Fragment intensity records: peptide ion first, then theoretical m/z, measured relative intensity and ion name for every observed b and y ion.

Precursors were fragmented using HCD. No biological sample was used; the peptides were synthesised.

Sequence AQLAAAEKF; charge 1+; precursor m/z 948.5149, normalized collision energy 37
200.1030:100% b2 / 294.1812:24% y2 / 313.1870:54% b3 / 384.2242:19% b4 / 423.2238:2% y3 /
455.2613:10% b5 / 494.2609:5% y4 / 526.2984:4% b6 / 565.2980:4% y5 / 636.3351:1% y6 /
749.4192:1% y7

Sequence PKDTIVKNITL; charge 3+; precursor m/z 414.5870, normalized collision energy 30
132.1019:100% y1 / 226.1550:27% b2 / 233.1496:29% y2 / 278.1605:10% b5(2+) / 327.6947:1% b6(2+) /
341.1819:14% b3 / 391.7422:7% b7(2+) / 442.2296:13% b4 / 448.7636:37% b8(2+) / 460.2766:1% y4 /
505.3057:35% b9(2+) / 555.3137:27% b5 / 555.8295:17% b10(2+) / 588.3715:14% y5 / 654.3821:26% b6 /
687.4399:9% y6 / 782.4771:7% b7 / 896.5200:3% b8

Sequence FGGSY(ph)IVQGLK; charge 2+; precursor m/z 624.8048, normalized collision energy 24
147.1128:18% y1 / 205.0972:27% b2 / 260.1969:5% y2 / 262.1186:18% b3 / 317.2183:38% y3 /
349.1506:8% b4 / 445.2769:28% y4 / 494.2492:16% y8(2+) / 522.7599:100% y9(2+) / 544.3453:26% y5 /
551.2706:53% y10(2+) / 592.1803:9% b5 / 657.4294:23% y6 / 705.2643:10% b6 / 804.3328:10% b7 /
900.4590:30% y7 / 932.3914:11% b8 / 987.4911:23% y8 / 989.4128:5% b9 / 1044.5126:35% y9 /
1101.5341:42% y10 / 1102.4969:20% b10

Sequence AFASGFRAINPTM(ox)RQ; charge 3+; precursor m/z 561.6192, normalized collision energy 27
147.0764:2% y1 / 219.1128:56% b2 / 290.1499:10% b3 / 324.6603:9% y5(2+) / 377.1819:2% b4 /
381.6818:2% y6(2+) / 404.7086:1% b8(2+) / 450.2129:2% y3 / 551.2606:1% y4 / 551.7929:1% y9(2+) /
625.3271:4% y10(2+) / 648.3134:10% y5 / 653.8379:18% y11(2+) / 697.3539:49% y12(2+) / 732.8724:100% y13(2+) /
762.3563:3% y6 / 806.4067:3% y14(2+) / 808.4100:2% b8 / 921.4941:1% b9 / 1035.5370:2% b10

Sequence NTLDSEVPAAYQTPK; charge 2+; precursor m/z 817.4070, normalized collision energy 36
147.1128:7% y1 / 216.0979:60% b2 / 244.1656:35% y2 / 329.1819:12% b3 / 345.2133:26% y3 /
438.2347:10% y8(2+) / 444.2089:10% b4 / 473.2718:12% y4 / 636.3351:18% y5 / 660.2835:4% b6 /
707.3723:11% y6 / 759.3519:2% b7 / 778.4094:6% y7 / 875.4622:100% y8 / 974.5306:15% y9 /
1103.5731:4% y10 / 1190.6052:8% y11 / 1305.6321:9% y12 / 1418.7162:2% y13

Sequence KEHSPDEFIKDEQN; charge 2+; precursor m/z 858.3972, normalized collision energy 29
133.0608:18% y1 / 258.1448:9% b2 / 261.1194:27% y2 / 395.2037:64% b3 / 482.2358:91% b4 /
633.2839:82% y5 / 663.8199:27% b11(2+) / 694.3155:27% b6 / 728.3412:36% b12(2+) / 729.8284:82% y12(2+) /
746.3679:18% y6 / 792.3704:100% b13(2+) / 794.3497:18% y13(2+) / 823.3581:27% b7 / 893.4363:18% y7 /
970.4265:27% b8 / 1022.4789:18% y8 / 1083.5105:73% b9 / 1211.6055:27% b10 / 1234.5586:64% y10 /
1321.5907:27% y11 / 1326.6324:9% b11

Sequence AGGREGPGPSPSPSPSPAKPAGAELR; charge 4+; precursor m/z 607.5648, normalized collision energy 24
288.2030:6% y2 / 313.1562:2% b7(2+) / 341.6670:3% b8(2+) / 357.2007:7% y7(2+) / 390.1934:10% b9(2+) /
398.5594:5% y12(3+) / 433.7094:57% b10(2+) / 459.9210:29% y14(3+) / 471.2310:1% b5 / 482.2358:7% b11(2+) /
505.2931:3% y10(2+) / 521.2826:85% y16(3+) / 525.7518:30% b12(2+) / 528.2525:5% b6 / 582.6442:19% y18(3+) /
597.3355:22% y12(2+) / 617.7942:5% b14(2+) / 634.0023:3% y20(3+) / 640.8515:7% y13(2+) / 682.3267:26% b8 /
689.3779:85% y14(2+) / 709.8366:1% b16(2+) / 713.3940:10% y7 / 714.0188:1% b24(3+) / 732.8939:22% y15(2+) /
767.0645:3% y24(3+) / 781.4203:100% y16(2+) / 786.0717:3% y25(3+) / 793.8815:3% b18(2+) / 824.9363:13% y17(2+) /
857.9290:1% b19(2+) / 866.4115:42% b10 / 873.4626:3% y18(2+) / 901.9734:1% y19(2+) / 1050.4963:7% b12

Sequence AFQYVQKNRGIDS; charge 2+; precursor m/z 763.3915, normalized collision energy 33
219.1128:45% b2 / 221.0768:6% y2 / 347.1714:100% b3 / 459.2436:6% y8(2+) / 508.7778:8% y9(2+) /
510.2347:33% b4 / 547.2834:12% y5 / 568.3040:11% b9(2+) / 590.3094:23% y10(2+) / 596.8147:9% b10(2+) /
609.3031:9% b5 / 653.3568:6% b11(2+) / 654.3387:24% y11(2+) / 661.3264:39% y6 / 710.8702:39% b12(2+) /
727.8730:21% y12(2+) / 737.3617:2% b6 / 789.4213:48% y7 / 917.4799:83% y8 / 1016.5483:70% y9 /
1179.6117:62% y10 / 1307.6703:18% y11

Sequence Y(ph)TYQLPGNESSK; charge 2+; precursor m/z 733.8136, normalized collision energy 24
321.1768:2% y3 / 345.0846:7% b2 / 450.2195:1% y4 / 508.1479:5% b3 / 561.7749:8% y10(2+) /
612.2988:1% y11(2+) / 621.2839:3% y6 / 636.2065:19% b4 / 718.3366:100% y7 / 749.2906:28% b5 /
831.4207:25% y8 / 959.4792:9% y9 / 1122.5426:5% y10

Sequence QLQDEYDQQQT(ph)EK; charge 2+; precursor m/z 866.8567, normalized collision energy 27
147.1128:22% y1 / 242.1499:51% b2 / 276.1554:19% y2 / 370.2085:18% b3 / 457.1694:23% y3 /
585.2280:17% y4 / 614.2780:20% b5 / 713.2866:13% y5 / 746.2854:32% y11(2+) / 802.8275:13% y12(2+) /
841.3452:23% y6 / 956.3721:100% y7 / 1119.4354:84% y8 / 1248.4780:25% y9 / 1363.5050:61% y10

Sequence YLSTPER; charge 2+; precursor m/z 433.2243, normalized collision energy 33
175.1190:12% y1 / 277.1547:7% b2 / 401.2143:13% y3 / 502.2620:7% y4 / 589.2940:100% y5 /
702.3781:18% y6

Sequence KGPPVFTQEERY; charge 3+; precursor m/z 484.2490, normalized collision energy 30
182.0812:24% y1 / 186.1237:3% b2 / 283.1765:5% b3 / 313.6867:2% b6(2+) / 338.1823:11% y2 /
362.6667:5% y5(2+) / 364.2105:8% b7(2+) / 380.2292:16% b4 / 413.1905:10% y6(2+) / 467.2249:43% y3 /
479.2976:100% b5 / 486.7247:3% y7(2+) / 596.2675:73% y4 / 626.3661:55% b6 / 633.3117:1% y10(2+) /
635.3329:3% b11(2+) / 724.3260:47% y5 / 727.4138:10% b7 / 825.3737:30% y6 / 855.4723:4% b8 /
972.4421:6% y7

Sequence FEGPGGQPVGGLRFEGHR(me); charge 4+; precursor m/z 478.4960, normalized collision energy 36
189.1346:25% y1 / 277.1183:7% b2 / 326.1935:1% y2 / 334.1397:6% b3 / 383.2150:7% y3 /
408.2172:1% y6(2+) / 413.5633:4% y11(3+) / 464.7592:1% y7(2+) / 488.2140:10% b5 / 493.2700:5% y8(2+) /
512.2576:4% y4 / 521.7807:100% y9(2+) / 545.2354:7% b6 / 571.3149:45% y10(2+) / 619.8412:98% y11(2+) /
659.3260:7% y5 / 673.2940:8% b7 / 683.8705:1% y12(2+) / 712.3813:1% y13(2+) / 740.8920:10% y14(2+)

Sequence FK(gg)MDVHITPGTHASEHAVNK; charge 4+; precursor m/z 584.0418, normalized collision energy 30
147.1128:38% y1 / 261.1557:48% y2 / 284.6637:7% y5(2+) / 360.2242:7% y3 / 390.2136:20% b2 /
428.2196:8% y8(2+) / 436.7078:59% b6(2+) / 493.2498:11% b7(2+) / 493.5785:7% b12(3+) / 496.7491:12% y9(2+) /
521.2541:7% b3 / 533.6060:34% y15(3+) / 543.7737:34% b8(2+) / 546.2682:15% b14(3+) / 566.6288:38% y16(3+) /
568.3202:14% y5 / 575.7836:22% y11(2+) / 624.3100:100% y12(2+) / 634.9687:21% b16(3+) / 636.2810:40% b4 /
648.6512:41% y18(3+) / 658.6478:14% b17(3+) / 671.3347:15% b11(2+) / 674.8339:54% y13(2+) / 691.6705:7% b18(3+) /
729.3639:23% y19(3+) / 729.6849:34% b19(3+) / 731.3759:29% y14(2+) / 735.3494:32% b5 / 784.3948:27% y7 /
799.9053:8% y15(2+) / 855.4319:32% y8 / 872.4083:15% b6 / 883.4200:9% b15(2+)